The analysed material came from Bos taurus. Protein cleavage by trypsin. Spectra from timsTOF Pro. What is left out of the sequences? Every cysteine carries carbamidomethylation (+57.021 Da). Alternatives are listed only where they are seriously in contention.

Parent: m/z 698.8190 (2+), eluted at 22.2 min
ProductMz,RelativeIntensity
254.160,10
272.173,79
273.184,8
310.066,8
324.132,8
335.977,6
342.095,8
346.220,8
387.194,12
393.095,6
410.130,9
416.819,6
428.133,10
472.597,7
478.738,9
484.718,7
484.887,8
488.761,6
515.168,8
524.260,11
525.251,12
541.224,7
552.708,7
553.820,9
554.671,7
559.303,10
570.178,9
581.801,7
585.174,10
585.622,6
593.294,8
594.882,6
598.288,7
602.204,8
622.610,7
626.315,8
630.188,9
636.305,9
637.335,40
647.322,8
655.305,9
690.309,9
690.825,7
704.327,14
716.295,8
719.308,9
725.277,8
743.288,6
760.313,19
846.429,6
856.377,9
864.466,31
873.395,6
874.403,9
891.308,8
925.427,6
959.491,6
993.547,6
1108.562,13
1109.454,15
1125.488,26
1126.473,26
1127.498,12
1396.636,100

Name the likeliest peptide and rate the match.
SDSDQNLLHDPR, very strong

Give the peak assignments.
272.17,y2
387.19,y3
524.26,y4
637.34,y5
864.47,y7
655.31,y11++
760.31,b7
873.40,b8
1125.49,b10
254.16,y2-H2O
515.17,b5-H2O
630.19,b6-NH3
743.29,b7-NH3
856.38,b8-NH3
690.31,parent-NH3++

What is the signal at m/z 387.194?
m/z 387.194 is identified as y3, representing the last 3 residues (DPR), charge 1+.

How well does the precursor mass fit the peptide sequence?
The m/z calculates to 698.8262, so the error is -10.3 ppm.